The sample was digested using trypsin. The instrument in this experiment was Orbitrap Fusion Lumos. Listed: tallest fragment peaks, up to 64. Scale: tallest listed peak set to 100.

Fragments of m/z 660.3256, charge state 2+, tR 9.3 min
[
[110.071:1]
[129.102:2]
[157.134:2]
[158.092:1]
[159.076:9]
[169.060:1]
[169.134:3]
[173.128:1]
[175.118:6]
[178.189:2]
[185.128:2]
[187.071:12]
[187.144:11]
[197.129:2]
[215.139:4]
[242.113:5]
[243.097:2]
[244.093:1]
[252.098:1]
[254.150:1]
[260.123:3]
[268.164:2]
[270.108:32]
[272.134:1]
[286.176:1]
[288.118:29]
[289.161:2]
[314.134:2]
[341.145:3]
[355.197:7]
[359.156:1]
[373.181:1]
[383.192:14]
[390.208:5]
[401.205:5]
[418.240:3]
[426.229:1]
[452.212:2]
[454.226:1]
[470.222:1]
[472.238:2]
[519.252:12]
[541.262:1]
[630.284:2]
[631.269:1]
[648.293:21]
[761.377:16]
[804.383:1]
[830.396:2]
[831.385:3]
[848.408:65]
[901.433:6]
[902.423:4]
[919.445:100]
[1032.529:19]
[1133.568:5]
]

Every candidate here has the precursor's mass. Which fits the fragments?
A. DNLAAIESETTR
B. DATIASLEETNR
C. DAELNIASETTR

B fits best. How many b and y ions match? 1 for A, 14 for B and 3 for C.

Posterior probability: 0.99
Interpreted peaks: 175.118 y_1 | 289.161 y_2 | 390.208 y_3 | 519.252 y_4 | 648.293 y_5 | 761.377 y_6 | 848.408 y_7 | 919.445 y_8 | 1032.529 y_9 | 1133.568 y_10 | 187.071 b_2 | 288.118 b_3 | 401.205 b_4 | 472.238 b_5 | 158.092 y_1-NH3 | 272.134 y_2-NH3 | 373.181 y_3-NH3 | 630.284 y_5-H2O | 631.269 y_5-NH3 | 830.396 y_7-H2O | 831.385 y_7-NH3 | 901.433 y_8-H2O | 902.423 y_8-NH3 | 169.060 b_2-H2O | 270.108 b_3-H2O | 383.192 b_4-H2O | 454.226 b_5-H2O | 541.262 b_6-H2O | 159.076 a_2 | 260.123 a_3 | 157.134 internal IA-CO | 185.128 internal IA | 187.144 internal TI-CO | 197.129 internal TI-H2O | 215.139 internal TI | 268.164 internal ATI-H2O | 286.176 internal ATI